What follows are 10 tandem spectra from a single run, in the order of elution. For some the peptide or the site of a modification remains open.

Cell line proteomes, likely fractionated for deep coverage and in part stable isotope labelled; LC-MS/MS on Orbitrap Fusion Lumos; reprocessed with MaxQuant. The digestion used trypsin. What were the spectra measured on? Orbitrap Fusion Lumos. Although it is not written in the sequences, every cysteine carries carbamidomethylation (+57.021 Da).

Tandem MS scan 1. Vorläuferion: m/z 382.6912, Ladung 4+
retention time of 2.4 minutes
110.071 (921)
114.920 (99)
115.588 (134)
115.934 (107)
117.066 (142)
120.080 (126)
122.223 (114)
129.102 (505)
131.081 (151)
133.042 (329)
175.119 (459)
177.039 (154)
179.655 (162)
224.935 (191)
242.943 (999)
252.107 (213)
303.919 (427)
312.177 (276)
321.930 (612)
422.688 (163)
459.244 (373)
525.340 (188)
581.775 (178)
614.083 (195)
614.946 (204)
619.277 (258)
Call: unidentified
Neutral mass: 1526.736 Da

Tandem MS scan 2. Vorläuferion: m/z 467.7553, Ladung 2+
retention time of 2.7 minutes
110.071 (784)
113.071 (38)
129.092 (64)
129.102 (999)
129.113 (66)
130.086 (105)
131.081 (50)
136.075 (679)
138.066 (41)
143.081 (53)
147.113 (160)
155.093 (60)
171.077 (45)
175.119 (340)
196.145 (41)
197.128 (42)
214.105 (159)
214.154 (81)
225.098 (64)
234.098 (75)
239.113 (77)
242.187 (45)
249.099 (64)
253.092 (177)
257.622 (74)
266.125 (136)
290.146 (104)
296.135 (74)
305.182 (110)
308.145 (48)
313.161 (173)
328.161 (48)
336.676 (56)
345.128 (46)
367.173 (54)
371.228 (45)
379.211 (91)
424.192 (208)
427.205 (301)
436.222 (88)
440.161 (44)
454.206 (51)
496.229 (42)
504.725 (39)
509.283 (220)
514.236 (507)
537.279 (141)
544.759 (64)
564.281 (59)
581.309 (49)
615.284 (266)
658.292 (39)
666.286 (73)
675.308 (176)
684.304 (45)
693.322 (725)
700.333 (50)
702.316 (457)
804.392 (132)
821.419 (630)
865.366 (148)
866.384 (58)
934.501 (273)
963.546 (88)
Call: LKEQMSAK
Confidence: high, 95%
Alternatives: none found
PTMs: none | Calculated mass: 933.4954 Da | Neutral mass: 933.496 Da
Ion assignments:
110.071 (784) [?]
113.071 (38) [?]
129.092 (64) [?]
129.102 (999) [y1-H2O]
129.113 (66) [?]
130.086 (105) [y1-NH3]
131.081 (50) [?]
136.075 (679) [?]
138.066 (41) [?]
143.081 (53) [?]
147.113 (160) [y1]
155.093 (60) [?]
171.077 (45) [?]
175.119 (340) [?]
196.145 (41) [?]
197.128 (42) [?]
214.105 (159) [?]
214.154 (81) [?]
225.098 (64) [?]
234.098 (75) [?]
239.113 (77) [?]
242.187 (45) [b2]
249.099 (64) [?]
253.092 (177) [?]
257.622 (74) [?]
266.125 (136) [?]
290.146 (104) [?]
296.135 (74) [?]
305.182 (110) [y3]
308.145 (48) [?]
313.161 (173) [?]
328.161 (48) [?]
336.676 (56) [?]
345.128 (46) [?]
367.173 (54) [?]
371.228 (45) [b3]
379.211 (91) [?]
424.192 (208) [?]
427.205 (301) [?]
436.222 (88) [y4]
440.161 (44) [?]
454.206 (51) [?]
496.229 (42) [?]
504.725 (39) [?]
509.283 (220) [?]
514.236 (507) [?]
537.279 (141) [?]
544.759 (64) [?]
564.281 (59) [y5]
581.309 (49) [?]
615.284 (266) [?]
658.292 (39) [?]
666.286 (73) [?]
675.308 (176) [y6-H2O]
684.304 (45) [?]
693.322 (725) [y6]
700.333 (50) [b6-NH3]
702.316 (457) [?]
804.392 (132) [y7-NH3]
821.419 (630) [y7]
865.366 (148) [?]
866.384 (58) [?]
934.501 (273) [parent]
963.546 (88) [?]

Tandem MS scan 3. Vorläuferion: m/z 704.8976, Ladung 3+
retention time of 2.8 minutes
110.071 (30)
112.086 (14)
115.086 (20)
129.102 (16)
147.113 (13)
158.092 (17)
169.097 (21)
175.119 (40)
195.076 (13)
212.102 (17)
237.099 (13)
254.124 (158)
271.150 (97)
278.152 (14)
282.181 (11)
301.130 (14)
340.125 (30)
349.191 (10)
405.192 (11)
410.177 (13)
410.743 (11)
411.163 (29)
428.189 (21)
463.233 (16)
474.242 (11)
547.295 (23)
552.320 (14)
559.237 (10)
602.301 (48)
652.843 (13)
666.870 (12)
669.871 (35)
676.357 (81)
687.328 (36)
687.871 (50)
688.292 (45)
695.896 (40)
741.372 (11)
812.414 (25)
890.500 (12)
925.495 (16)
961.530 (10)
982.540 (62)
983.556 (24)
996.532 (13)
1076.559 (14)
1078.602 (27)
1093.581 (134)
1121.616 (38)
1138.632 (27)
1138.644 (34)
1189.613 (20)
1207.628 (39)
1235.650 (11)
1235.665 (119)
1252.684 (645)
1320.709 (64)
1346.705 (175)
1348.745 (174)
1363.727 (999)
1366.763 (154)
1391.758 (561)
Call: unidentified
Neutral mass: 2111.671 Da

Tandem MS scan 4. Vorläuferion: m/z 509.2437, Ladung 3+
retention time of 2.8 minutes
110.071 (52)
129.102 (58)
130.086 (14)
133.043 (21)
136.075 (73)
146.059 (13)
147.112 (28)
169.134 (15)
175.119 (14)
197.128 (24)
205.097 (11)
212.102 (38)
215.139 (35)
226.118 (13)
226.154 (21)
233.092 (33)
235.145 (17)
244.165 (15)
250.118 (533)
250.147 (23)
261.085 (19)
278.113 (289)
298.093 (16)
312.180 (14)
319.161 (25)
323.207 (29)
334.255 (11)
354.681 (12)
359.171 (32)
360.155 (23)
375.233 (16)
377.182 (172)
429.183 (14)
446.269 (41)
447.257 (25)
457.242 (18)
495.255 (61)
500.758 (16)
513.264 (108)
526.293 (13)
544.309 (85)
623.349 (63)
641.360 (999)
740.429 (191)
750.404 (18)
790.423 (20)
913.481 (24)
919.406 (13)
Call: no reliable match
Neutral mass: 1524.709 Da

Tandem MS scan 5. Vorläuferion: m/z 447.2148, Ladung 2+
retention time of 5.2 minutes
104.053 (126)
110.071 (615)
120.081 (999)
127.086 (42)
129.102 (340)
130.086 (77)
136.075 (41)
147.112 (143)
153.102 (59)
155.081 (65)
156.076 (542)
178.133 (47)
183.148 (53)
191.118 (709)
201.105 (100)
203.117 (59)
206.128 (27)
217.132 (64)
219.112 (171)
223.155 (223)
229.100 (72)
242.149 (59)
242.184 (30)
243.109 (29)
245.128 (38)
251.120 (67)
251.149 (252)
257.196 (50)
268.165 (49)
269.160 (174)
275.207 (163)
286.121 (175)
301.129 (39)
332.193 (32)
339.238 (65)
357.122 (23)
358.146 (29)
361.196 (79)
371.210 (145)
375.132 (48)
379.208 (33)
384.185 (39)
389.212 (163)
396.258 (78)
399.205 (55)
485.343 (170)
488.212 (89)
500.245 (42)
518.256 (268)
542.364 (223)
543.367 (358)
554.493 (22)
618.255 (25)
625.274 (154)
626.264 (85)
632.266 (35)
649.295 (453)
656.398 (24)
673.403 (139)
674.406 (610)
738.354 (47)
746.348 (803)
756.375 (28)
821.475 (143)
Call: FPMEGGQK
Confidence: high, 90%
Alternatives: none found
PTMs: none | Calculated mass: 892.4113 Da | Neutral mass: 892.415 Da
Ion assignments:
104.053 (126) [imm M]
110.071 (615) [?]
120.081 (999) [imm F]
127.086 (42) [?]
129.102 (340) [y1-H2O]
130.086 (77) [y1-NH3]
136.075 (41) [?]
147.112 (143) [y1]
153.102 (59) [?]
155.081 (65) [?]
156.076 (542) [?]
178.133 (47) [?]
183.148 (53) [?]
191.118 (709) [?]
201.105 (100) [?]
203.117 (59) [?]
206.128 (27) [?]
217.132 (64) [a2]
219.112 (171) [?]
223.155 (223) [?]
229.100 (72) [?]
242.149 (59) [?]
242.184 (30) [?]
243.109 (29) [int. GGQ]
245.128 (38) [b2]
251.120 (67) [y5-NH3++]
251.149 (252) [?]
257.196 (50) [?]
268.165 (49) [?]
269.160 (174) [?]
275.207 (163) [?]
286.121 (175) [?]
301.129 (39) [?]
332.193 (32) [y3]
339.238 (65) [?]
357.122 (23) [?]
358.146 (29) [?]
361.196 (79) [?]
371.210 (145) [?]
375.132 (48) [int. MEGG]
379.208 (33) [?]
384.185 (39) [?]
389.212 (163) [y4]
396.258 (78) [?]
399.205 (55) [?]
485.343 (170) [?]
488.212 (89) [?]
500.245 (42) [y5-H2O]
518.256 (268) [y5]
542.364 (223) [?]
543.367 (358) [?]
554.493 (22) [?]
618.255 (25) [?]
625.274 (154) [?]
626.264 (85) [?]
632.266 (35) [y6-NH3]
649.295 (453) [y6]
656.398 (24) [?]
673.403 (139) [?]
674.406 (610) [?]
738.354 (47) [?]
746.348 (803) [y7]
756.375 (28) [?]
821.475 (143) [?]

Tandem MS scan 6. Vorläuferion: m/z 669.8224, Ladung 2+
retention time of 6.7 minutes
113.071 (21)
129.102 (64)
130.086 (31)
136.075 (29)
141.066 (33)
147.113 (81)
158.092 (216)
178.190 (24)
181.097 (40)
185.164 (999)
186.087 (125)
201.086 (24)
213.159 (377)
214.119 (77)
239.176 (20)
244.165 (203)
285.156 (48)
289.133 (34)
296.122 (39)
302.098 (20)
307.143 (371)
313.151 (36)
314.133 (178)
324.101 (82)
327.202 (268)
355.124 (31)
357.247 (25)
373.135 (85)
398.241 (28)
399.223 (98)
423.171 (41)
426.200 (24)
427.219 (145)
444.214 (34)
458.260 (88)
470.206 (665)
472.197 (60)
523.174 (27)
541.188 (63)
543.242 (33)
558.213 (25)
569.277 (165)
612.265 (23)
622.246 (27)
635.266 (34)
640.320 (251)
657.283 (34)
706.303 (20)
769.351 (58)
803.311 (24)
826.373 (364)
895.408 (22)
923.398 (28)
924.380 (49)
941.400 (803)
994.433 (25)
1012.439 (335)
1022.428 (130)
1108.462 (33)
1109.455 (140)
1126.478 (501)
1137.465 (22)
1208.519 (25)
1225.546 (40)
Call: none found
Neutral mass: 1337.630 Da

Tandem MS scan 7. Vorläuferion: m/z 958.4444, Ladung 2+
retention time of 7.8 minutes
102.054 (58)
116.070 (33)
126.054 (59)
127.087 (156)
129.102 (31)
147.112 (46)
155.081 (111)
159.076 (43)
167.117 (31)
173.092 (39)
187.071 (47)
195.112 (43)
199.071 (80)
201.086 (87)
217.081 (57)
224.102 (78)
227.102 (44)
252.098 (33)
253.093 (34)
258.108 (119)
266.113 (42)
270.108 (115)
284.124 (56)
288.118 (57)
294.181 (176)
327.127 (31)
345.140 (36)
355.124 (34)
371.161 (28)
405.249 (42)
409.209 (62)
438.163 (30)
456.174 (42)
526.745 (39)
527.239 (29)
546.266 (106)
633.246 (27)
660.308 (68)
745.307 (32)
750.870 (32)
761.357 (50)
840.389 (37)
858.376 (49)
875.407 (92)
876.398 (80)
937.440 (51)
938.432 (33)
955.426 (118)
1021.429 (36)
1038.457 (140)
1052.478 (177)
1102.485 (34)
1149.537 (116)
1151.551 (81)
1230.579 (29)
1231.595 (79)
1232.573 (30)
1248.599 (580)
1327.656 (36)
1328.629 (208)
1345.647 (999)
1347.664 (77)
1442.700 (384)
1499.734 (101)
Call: ESAEGPPPLYNTNHDFK
Confidence: very high, 99%
Alternatives: none found
PTMs: none | Calculated mass: 1914.8748 Da | Neutral mass: 1914.874 Da
Ion assignments:
102.054 (58) [a1]
116.070 (33) [?]
126.054 (59) [?]
127.087 (156) [int. GP-CO]
129.102 (31) [y1-H2O]
147.112 (46) [y1]
155.081 (111) [int. GP]
159.076 (43) [int. SA]
167.117 (31) [int. PP-CO]
173.092 (39) [int. AE-CO]
187.071 (47) [int. EG]
195.112 (43) [int. PP]
199.071 (80) [b2-H2O]
201.086 (87) [int. AE]
217.081 (57) [b2]
224.102 (78) [?]
227.102 (44) [?]
252.098 (33) [?]
253.093 (34) [int. HD]
258.108 (119) [int. AEG]
266.113 (42) [int. EGP-H2O]
270.108 (115) [b3-H2O]
284.124 (56) [int. EGP]
288.118 (57) [b3]
294.181 (176) [y2]
327.127 (31) [?]
345.140 (36) [int. SAEG]
355.124 (34) [?]
371.161 (28) [?]
405.249 (42) [int. PPPL]
409.209 (62) [y3]
438.163 (30) [?]
456.174 (42) [b5-H2O]
526.745 (39) [?]
527.239 (29) [?]
546.266 (106) [y4]
633.246 (27) [?]
660.308 (68) [y5]
745.307 (32) [?]
750.870 (32) [?]
761.357 (50) [y6]
840.389 (37) [?]
858.376 (49) [y7-NH3]
875.407 (92) [y7]
876.398 (80) [b16-H2O++]
937.440 (51) [?]
938.432 (33) [?]
955.426 (118) [?]
1021.429 (36) [y8-NH3]
1038.457 (140) [y8]
1052.478 (177) [?]
1102.485 (34) [?]
1149.537 (116) [?]
1151.551 (81) [y9]
1230.579 (29) [y10-H2O]
1231.595 (79) [?]
1232.573 (30) [?]
1248.599 (580) [y10]
1327.656 (36) [y11-H2O]
1328.629 (208) [y11-NH3]
1345.647 (999) [y11]
1347.664 (77) [?]
1442.700 (384) [y12]
1499.734 (101) [y13]

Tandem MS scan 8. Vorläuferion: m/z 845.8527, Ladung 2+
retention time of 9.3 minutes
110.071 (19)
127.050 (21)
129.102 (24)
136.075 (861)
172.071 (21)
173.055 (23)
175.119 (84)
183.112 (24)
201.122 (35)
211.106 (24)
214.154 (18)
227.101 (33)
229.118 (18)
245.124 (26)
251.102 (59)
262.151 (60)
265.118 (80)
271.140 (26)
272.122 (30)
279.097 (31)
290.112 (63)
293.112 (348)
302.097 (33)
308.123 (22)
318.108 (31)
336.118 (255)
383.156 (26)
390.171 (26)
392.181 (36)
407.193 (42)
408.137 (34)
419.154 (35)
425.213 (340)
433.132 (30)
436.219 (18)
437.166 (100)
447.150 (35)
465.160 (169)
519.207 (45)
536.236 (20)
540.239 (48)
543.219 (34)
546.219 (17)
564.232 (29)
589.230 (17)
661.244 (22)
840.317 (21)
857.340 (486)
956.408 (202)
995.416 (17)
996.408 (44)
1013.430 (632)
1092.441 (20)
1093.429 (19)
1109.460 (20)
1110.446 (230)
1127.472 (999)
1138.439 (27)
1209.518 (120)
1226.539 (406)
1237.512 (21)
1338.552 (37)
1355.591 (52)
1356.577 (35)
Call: unassigned
Neutral mass: 1689.691 Da

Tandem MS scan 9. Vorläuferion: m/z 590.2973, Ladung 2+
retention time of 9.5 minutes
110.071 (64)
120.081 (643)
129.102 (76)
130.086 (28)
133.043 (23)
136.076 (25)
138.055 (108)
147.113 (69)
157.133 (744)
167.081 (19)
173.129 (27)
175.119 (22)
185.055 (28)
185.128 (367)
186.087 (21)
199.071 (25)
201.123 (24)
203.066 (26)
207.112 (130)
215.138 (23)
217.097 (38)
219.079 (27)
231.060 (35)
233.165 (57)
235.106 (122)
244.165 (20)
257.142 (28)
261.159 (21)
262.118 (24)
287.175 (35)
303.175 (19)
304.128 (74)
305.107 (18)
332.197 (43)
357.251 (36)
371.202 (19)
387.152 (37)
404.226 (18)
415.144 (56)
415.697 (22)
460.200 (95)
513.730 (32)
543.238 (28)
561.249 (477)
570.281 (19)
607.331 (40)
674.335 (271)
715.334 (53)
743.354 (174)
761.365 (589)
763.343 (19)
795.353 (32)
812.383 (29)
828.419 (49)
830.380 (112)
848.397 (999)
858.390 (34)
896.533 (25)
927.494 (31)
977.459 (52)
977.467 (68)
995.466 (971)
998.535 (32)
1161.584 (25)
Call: no reliable match
Neutral mass: 1178.580 Da

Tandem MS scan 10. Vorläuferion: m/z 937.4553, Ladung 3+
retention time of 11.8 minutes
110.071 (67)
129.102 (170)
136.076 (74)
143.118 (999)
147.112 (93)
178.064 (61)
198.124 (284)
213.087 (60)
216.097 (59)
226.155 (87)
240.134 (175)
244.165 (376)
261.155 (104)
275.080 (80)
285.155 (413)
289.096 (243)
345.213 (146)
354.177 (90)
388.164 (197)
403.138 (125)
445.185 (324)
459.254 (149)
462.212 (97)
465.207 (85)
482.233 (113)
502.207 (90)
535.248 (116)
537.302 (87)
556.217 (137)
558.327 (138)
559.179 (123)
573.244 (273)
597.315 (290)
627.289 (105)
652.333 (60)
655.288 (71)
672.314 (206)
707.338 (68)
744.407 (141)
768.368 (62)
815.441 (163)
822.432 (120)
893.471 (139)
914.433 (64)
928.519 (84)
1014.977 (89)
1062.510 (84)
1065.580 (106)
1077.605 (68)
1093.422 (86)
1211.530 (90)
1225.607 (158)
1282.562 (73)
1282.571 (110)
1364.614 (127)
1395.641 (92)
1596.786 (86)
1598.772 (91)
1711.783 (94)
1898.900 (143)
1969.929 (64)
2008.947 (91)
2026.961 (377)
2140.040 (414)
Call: no reliable match
Neutral mass: 2809.344 Da